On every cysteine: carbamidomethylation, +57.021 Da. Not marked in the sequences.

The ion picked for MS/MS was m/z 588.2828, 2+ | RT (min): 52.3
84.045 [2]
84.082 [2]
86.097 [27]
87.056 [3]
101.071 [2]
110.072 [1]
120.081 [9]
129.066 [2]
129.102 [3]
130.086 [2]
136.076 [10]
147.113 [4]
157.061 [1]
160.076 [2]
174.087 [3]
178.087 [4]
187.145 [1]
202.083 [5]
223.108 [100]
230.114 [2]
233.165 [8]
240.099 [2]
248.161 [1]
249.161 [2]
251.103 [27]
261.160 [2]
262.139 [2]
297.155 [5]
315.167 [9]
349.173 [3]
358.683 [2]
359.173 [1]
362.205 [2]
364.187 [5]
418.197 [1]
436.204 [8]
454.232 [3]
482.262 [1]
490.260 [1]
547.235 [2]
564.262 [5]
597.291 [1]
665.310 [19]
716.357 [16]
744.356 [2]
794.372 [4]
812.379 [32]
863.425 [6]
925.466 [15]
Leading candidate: SYIFTQSSDK (almost certain)
Modified residues: none; Elemental formula: C52H78N12O19; Intensity explained: 80%; Backbone bonds with an ion: 8 of 9; Protein: Beta sliding clamp (dnaN, O25242); Species: Helicobacter pylori; Order not shown by the fragments: S1-Y2
Peak identities:
147.113 → y1+ +K
262.139 → y2+ +D
349.173 → y3+ +S
436.204 → y4+ +S
564.262 → y5+ +Q
665.310 → y6+ +T
812.379 → y7+ +F
925.466 → y8+ +I
251.103 → b2+ +SY
364.187 → b3+ +I
129.102 → y1-H2O+
130.086 → y1-NH3+
418.197 → y4-H2O+
547.235 → y5-NH3+
794.372 → y7-H2O+
454.232 → y8-H2O++
223.108 → a2+
230.114 → int. TQ
233.165 → int. IF-CO
261.160 → int. IF
362.205 → int. IFT
84.045 → imm(Q-NH3)
84.082 → imm(K-NH3)
86.097 → imm(L/I)
101.071 → imm(Q)
120.081 → imm(F)
136.076 → imm(Y)

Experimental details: The sample: organism: Helicobacter pylori. Enzyme used for proteolysis: trypsin.